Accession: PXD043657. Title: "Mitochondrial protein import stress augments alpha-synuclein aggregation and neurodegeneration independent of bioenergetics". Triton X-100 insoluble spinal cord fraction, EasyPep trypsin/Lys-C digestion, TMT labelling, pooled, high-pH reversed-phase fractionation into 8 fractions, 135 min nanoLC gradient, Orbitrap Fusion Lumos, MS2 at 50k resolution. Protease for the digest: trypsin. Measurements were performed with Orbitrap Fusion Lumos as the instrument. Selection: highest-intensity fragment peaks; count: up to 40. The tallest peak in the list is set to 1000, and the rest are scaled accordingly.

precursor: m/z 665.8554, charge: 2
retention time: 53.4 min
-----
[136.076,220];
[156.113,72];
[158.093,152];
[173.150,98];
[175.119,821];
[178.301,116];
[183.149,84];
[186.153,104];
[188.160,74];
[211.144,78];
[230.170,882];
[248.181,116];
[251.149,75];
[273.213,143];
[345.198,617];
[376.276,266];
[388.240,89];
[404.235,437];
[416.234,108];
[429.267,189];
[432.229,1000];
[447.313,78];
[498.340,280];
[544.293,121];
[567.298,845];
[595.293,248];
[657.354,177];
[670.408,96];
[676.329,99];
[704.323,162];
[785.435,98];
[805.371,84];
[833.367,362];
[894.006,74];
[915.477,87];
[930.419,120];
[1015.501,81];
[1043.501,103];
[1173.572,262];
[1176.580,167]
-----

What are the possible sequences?
#1 [TMT6plex]-GEQC[Carbamidomethyl]EPILR: 99%

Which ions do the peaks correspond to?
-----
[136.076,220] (unassigned);
[156.113,72] (unassigned);
[158.093,152] (y1-NH3);
[173.150,98] (unassigned);
[175.119,821] (y1);
[178.301,116] (unassigned);
[183.149,84] (unassigned);
[186.153,104] (unassigned);
[188.160,74] (unassigned);
[211.144,78] (unassigned);
[230.170,882] (intact tag);
[248.181,116] (unassigned);
[251.149,75] (unassigned);
[273.213,143] (unassigned);
[345.198,617] (unassigned);
[376.276,266] (unassigned);
[388.240,89] (a2);
[404.235,437] (unassigned);
[416.234,108] (b2);
[429.267,189] (unassigned);
[432.229,1000] (unassigned);
[447.313,78] (unassigned);
[498.340,280] (y4);
[544.293,121] (b3);
[567.298,845] (unassigned);
[595.293,248] (unassigned);
[657.354,177] (unassigned);
[670.408,96] (unassigned);
[676.329,99] (a4);
[704.323,162] (b4);
[785.435,98] (unassigned);
[805.371,84] (a5);
[833.367,362] (b5);
[894.006,74] (unassigned);
[915.477,87] (y7);
[930.419,120] (b6);
[1015.501,81] (unassigned);
[1043.501,103] (b7);
[1173.572,262] (unassigned);
[1176.580,167] (unassigned)
-----

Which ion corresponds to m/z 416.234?
Ion b2 is the peak at m/z 416.234: the first 2 residues (GE), charge 1+.

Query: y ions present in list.
y1, y4 and y7.

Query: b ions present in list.
b2, b3, b4, b5, b6 and b7.